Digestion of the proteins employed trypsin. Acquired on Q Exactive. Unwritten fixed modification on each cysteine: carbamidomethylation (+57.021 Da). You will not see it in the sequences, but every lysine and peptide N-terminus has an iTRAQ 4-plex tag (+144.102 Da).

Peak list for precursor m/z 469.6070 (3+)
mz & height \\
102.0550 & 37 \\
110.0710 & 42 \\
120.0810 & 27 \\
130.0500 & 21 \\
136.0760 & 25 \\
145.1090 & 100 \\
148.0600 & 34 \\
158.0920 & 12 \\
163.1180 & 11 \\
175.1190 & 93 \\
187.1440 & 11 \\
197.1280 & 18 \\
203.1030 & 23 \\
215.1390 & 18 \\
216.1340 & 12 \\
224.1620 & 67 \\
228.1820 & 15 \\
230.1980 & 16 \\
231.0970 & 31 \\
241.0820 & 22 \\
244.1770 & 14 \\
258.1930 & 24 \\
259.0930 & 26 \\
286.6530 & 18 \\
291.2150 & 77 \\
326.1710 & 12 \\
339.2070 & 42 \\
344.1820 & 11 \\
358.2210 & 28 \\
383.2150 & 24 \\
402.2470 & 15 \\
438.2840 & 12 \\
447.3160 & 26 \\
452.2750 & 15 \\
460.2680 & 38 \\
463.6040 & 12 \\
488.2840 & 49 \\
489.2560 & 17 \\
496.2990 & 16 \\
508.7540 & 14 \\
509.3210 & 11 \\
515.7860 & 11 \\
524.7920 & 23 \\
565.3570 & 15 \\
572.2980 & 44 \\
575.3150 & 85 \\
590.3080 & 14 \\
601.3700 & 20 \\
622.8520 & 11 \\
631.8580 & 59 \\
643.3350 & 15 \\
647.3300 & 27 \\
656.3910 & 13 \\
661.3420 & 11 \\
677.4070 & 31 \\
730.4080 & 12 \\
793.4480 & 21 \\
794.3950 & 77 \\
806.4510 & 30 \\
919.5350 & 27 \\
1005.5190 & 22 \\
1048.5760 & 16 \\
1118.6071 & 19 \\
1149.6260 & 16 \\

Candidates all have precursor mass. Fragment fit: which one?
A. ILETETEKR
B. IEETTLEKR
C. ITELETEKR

Best fit: C

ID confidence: 99%
Peaks accounted for:
m/z 102.0550: imm. E
m/z 145.1090: intact tag
m/z 158.0920: y1-NH3
m/z 175.1190: y1
m/z 224.1620: y2++
m/z 230.1980: a1
m/z 258.1930: b1
m/z 326.1710: internal TEL-H2O
m/z 339.2070: y4++
m/z 344.1820: internal TEL
m/z 447.3160: y2
m/z 460.2680: y6++
m/z 463.6040: prec-H2O+++
m/z 488.2840: b3
m/z 515.7860: y7-H2O++
m/z 524.7920: y7++
m/z 575.3150: y8++
m/z 601.3700: b4
m/z 677.4070: y4
m/z 730.4080: b5
m/z 806.4510: y5
m/z 919.5350: y6
m/z 1048.5760: y7
m/z 1149.6260: y8